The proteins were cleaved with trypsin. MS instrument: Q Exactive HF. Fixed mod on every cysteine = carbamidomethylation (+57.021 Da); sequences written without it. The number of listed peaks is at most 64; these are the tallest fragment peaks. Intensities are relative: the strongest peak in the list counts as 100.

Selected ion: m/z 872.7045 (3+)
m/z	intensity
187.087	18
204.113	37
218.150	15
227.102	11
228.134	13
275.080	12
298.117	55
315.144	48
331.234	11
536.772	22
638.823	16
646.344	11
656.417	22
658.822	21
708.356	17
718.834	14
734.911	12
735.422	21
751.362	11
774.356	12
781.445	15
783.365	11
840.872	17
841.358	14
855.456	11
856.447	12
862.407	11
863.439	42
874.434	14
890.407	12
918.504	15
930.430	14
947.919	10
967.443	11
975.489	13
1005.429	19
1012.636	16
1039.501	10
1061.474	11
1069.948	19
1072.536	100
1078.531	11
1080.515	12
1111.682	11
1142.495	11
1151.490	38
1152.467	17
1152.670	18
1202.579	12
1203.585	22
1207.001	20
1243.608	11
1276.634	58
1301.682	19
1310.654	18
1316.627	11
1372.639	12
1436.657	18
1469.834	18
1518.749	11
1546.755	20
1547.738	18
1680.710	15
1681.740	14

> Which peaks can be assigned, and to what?
218.15 → y2 +AK
331.23 → y3 +L
781.45 → y7
918.50 → y8 +H
1078.53 → y9 +C
1276.63 → y11 +PT
638.82 → y11^2
1436.66 → y12 +C
718.83 → y12^2
783.37 → y13^2 +E
1680.71 → y14 +D
840.87 → y14^2
890.41 → y15^2 +V
947.92 → y16^2 +D
1005.43 → y17^2 +D
1069.95 → y18^2 +E
1151.49 → y19^2 +Y
315.14 → b2 +WQ
774.36 → y13-H2O^2
1142.50 → y19-H2O^2
1207.00 → y20-NH3^2
298.12 → b2-NH3

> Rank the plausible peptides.
* WQYEDDVDECPTCHTTFTLAK (0.99)
Looks chimeric with: FTQWDRPTVANVMPTGGVTQEQR, 3+, precursor 873.43. Ions: y8 874.43, y9 975.49, y10 1072.54, y11 1203.59, b13 1546.76